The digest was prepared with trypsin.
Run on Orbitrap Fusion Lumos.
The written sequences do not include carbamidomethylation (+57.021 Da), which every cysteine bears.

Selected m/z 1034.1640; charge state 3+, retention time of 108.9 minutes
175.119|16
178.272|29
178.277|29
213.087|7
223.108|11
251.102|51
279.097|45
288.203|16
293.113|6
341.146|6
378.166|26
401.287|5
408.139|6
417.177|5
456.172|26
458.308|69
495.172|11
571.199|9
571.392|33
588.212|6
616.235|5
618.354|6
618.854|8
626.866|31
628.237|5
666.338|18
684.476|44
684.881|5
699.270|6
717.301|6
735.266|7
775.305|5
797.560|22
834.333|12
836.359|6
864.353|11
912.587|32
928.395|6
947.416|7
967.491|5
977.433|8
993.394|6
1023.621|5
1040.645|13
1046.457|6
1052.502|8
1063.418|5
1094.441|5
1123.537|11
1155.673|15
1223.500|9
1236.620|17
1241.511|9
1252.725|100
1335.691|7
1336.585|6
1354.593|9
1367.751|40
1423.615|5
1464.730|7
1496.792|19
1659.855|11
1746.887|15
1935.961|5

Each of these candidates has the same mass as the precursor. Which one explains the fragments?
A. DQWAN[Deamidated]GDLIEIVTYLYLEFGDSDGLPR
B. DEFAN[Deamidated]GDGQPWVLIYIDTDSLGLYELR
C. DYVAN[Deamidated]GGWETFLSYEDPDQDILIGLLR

Which one? C, DYVAN[Deamidated]GGWETFLSYEDPDQDILIGLLR.

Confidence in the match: 0.90
Ion assignments:
y11 1252.725
y4 458.308
a2 251.102
b2 279.097
y6 684.476
y12 1367.751
y5 571.392
y8 912.587
y11++ 626.866
int DPDQ 456.172
b3 378.166
y7 797.560
y13 1496.792
y1 175.119
y2 288.203
y10 1155.673
y15 1746.887
y9 1040.645
b8 864.353
int SYED 495.172
y14 1659.855
b11 1241.511
b11-H2O 1223.500
b12 1354.593
y11-NH3++ 13C 618.854
int DP 213.087
a8 836.359
b12-H2O 1336.585
int PDQ 341.146
y11-NH3++ 618.354
int YE 293.113
int YED 408.139
b9 993.394
y3 401.287
b13-H2O 1423.615
int WET 417.177
b10 1094.441
y9-NH3 1023.621